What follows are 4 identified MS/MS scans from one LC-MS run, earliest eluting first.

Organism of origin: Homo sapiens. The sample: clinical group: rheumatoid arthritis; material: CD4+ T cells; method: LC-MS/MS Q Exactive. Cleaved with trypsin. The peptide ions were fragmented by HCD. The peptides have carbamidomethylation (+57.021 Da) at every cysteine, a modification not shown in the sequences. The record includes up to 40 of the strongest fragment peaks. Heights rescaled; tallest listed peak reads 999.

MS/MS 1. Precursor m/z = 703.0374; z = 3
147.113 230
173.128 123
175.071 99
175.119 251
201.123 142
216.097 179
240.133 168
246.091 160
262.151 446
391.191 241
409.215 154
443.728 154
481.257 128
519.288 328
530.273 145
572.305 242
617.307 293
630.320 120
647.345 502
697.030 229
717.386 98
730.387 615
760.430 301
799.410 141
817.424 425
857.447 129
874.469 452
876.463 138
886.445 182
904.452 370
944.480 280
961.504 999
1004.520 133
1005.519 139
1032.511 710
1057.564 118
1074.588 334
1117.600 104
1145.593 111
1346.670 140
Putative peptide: MRIESLSSQLSNLQKESR as its M+1 isotope
Conf.: probable, 90%
Chemical formula: C86H152N28O31S
Peaks accounted for: 175.119 y1, 262.151 y2, 391.191 y3, 519.288 y4, 647.345 y5, 760.430 y6, 874.469 y7, 961.504 y8, 481.257 y8^2, 1074.588 y9, 201.123 b3^2, 530.273 b4, 617.307 b5, 730.387 b6, 817.424 b7, 409.215 b7^2, 904.452 b8, 1032.511 b9, 1145.593 b10, 1346.670 b12, 630.320 y5-NH3, 857.447 y7-NH3, 944.480 y8-NH3, 1057.564 y9-NH3, 799.410 b7-H2O, 886.445 b8-H2O, 443.728 b8-H2O^2, 876.463 a8, 1004.520 a9, 1117.600 a10, 697.030 prec-NH3^3, 175.071 internal-SS, 216.097 internal-SQ, 1005.519 a9 13C

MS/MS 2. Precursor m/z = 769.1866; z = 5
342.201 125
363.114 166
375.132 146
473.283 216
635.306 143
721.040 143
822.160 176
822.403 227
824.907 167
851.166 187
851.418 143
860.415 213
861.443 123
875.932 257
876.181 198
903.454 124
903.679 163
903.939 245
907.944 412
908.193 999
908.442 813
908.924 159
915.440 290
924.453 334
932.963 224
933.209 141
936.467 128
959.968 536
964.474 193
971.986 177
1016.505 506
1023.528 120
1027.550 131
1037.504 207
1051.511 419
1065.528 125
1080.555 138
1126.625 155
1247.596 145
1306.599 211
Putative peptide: LVEVDSGRQIEYEYKLAQALHEMREQHDAQVR as its M+1 isotope
Conf.: probable, 90%
Chemical formula: C165H262N50O54S
Peaks accounted for: 473.283 y4, 635.306 y10^2, 824.907 y13^2, 860.415 y14^2, 924.453 y15^2, 959.968 y16^2, 1016.505 y17^2, 1080.555 y18^2, 915.440 y22^3, 342.201 b3, 851.418 y14-H2O^2

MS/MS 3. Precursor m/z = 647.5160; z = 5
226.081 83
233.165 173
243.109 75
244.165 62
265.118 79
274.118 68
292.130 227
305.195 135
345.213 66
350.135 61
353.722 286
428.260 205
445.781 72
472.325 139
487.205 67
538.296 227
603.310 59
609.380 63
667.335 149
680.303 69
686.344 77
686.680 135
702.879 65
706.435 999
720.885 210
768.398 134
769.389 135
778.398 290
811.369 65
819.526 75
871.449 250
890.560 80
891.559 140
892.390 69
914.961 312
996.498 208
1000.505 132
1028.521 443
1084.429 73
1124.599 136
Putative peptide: NQQDDGKMFIGGLSWDTSKKDLTEYLSR as its M+1 isotope
Conf.: probable, 85%
Chemical formula: C140H218N38O48S
Peaks accounted for: 538.296 y4, 667.335 y5, 768.398 y6, 996.498 y8, 1124.599 y9, 720.885 y12^2, 778.398 y13^2, 871.449 y14^2, 914.961 y15^2, 1028.521 y18^2, 243.109 b2, 769.389 y13-H2O^2, 226.081 b2-NH3, 274.118 internal-SW

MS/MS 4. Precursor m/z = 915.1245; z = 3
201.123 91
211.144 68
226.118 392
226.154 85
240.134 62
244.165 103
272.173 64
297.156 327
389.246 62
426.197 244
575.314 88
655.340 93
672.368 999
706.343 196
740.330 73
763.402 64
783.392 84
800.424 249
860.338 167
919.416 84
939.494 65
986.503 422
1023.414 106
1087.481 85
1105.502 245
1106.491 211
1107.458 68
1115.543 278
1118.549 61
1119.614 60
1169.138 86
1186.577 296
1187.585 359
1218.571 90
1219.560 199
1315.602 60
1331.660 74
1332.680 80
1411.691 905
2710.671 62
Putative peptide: EKFGDQDVWILPQAEWQPGETLR as its M+1 isotope
Conf.: probable, 90%
Chemical formula: C125H184N32O38
Peaks accounted for: 389.246 y3, 575.314 y5, 672.368 y6, 800.424 y7, 986.503 y8, 1115.543 y9, 1186.577 y10, 1411.691 y12, 706.343 y12^2, 919.416 b8, 1105.502 b9, 1218.571 b10, 1331.660 b11, 655.340 y6-NH3, 783.392 y7-NH3, 240.134 b2-H2O, 1087.481 b9-H2O, 1219.560 b21-NH3^2, 211.144 internal-LP, 226.118 internal-PQ, 297.156 internal-PQA, 426.197 internal-PQAE, 740.330 internal-PQAEWQ, 1187.585 y10 13C